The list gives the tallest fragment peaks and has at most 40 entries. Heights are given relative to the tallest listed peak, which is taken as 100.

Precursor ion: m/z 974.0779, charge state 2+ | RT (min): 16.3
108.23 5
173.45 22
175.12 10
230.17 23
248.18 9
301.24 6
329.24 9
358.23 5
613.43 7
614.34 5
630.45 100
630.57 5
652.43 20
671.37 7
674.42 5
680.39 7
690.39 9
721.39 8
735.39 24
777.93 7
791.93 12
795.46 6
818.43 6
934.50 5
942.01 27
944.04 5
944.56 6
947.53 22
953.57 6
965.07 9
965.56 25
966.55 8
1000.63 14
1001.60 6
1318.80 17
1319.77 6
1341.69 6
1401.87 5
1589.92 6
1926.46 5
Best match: [TMT6plex]-QTSPK[TMT6plex]PPPSPSPLR
ID confidence: probable
Competing matches: -
Modified residues: a TMT 6/10/11-plex tag on the N-terminus and a TMT 6/10/11-plex tag on K5
Elemental formula: C82[13C]8H149N21[15N]2O24
Monoisotopic mass: 1946.1355 Da
Mass error: +3.0 ppm
Intensity explained: 25%
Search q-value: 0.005
Order taken from the database: T2-S3, P4-K5, P6-L13
Annotated peaks:
- 965.56: precursor-NH3++
- 230.17: cleaved tag
- 947.53: y9
- 1000.63: b5
- 175.12: y1
- 965.07: precursor-H2O++
- 795.46: y13++
- 1589.92: y13
- 1401.87: y11
- 358.23: b1

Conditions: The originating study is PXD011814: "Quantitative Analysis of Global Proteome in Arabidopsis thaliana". The sample was taken from Arabidopsis thaliana. Recorded for this sample: material: seedling. Cleaved with trypsin. These are HCD spectra acquired on Q Exactive.